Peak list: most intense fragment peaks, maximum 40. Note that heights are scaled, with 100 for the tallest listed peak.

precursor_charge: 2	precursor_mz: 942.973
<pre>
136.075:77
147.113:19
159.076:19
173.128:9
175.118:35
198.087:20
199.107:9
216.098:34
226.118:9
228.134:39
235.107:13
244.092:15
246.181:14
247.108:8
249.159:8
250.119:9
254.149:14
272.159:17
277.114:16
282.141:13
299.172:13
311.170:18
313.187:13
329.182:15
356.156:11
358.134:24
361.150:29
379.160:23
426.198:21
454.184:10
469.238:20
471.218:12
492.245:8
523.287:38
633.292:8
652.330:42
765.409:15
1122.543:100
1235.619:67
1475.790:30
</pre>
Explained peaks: y1 147.113 | y2 246.181 | y4 523.287 | y5 652.330 | y6 765.409 | y10 1122.543 | y11 1235.619 | b2 159.076 | b3 272.159 | b3-H2O 254.149 | b5-H2O 469.238 | b6-NH3 633.292 | NT-H2O internal 198.087 | NT internal 216.098 | IN internal 228.134 | EN internal 244.092 | AIN internal 299.172 | INT-H2O internal 311.170 | INT internal 329.182 | GDNA internal 358.134 | NTY-H2O internal 361.150 | NTY internal 379.160 | INTY internal 492.245 | immonium Y 136.075
Ranked matches:
#1 SAINTYIGDNAIENYVK (almost certain)
Chemical formula: C83H129N21O29; Share of listed intensity explained: 76%; Bond coverage: 9 of 16; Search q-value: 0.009; Observed mass: 1883.931 Da; Specificity: one end was not made by the enzyme; Residues the ladder does not order: S1-A2, N4-Y6, G8-A11, N14-Y15

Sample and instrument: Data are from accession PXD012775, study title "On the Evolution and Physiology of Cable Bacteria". Sample species: Candidatus Electronema. Sediment bead-beaten in Tris buffer; supernatant aliquots lyophilized, treated with 0–100% formic acid, SDS-PAGE with 8 M urea loading buffer, in-gel digestion; label-free nanoLC-MS/MS (Ultimate3000, Q Exactive, HCD); searched against Ca. Electronema GS draft genome. Experimental condition: material: freshwater sediment enrichment lysate. Proteins were subjected to digestion with trypsin. The mass spectrometer used for acquisition was Q Exactive. These are deconvoluted peaks, so an ion of higher charge, the precursor included, can appear at its 1+ m/z.